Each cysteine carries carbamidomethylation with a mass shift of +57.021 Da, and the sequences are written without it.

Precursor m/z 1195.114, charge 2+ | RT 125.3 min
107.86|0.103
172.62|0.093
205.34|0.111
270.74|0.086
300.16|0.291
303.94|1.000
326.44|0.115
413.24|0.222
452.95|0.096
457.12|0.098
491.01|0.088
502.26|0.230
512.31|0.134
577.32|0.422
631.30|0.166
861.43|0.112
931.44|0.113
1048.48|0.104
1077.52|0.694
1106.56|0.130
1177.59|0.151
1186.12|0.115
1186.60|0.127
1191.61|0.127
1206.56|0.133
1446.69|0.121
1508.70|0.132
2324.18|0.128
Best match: DIALVQQLFEALCKEEPETR (very likely)
Mods: only the fixed ones | Monoisotopic mass: 2388.1995 Da | Bond coverage: 7 of 19 | Protein: Proteasome adapter and scaffold protein ECM29 (Ecpas, Q6PDI5) | Protein positions: 432-451 | Organism: Mus musculus | Observed mass: 2388.213 Da
Assignments: 502.26 [y4], 631.30 [y5 +E], 1048.48 [y8 +CKE], 1508.70 [y12], 300.16 [b3 +DIA], 413.24 [b4 +L], 512.31 [b5 +V], 1186.12 [parent-H2O 2+], 1186.60 [parent-NH3 2+]

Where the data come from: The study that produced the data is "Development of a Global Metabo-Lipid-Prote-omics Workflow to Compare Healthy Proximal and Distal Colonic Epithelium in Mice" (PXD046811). Origin (species): Mus musculus. Sample details: genotype: wild type; health: healthy. Proteolysis: trypsin. The fragmentation method was HCD, and the measurements were made on Q Exactive HF-X.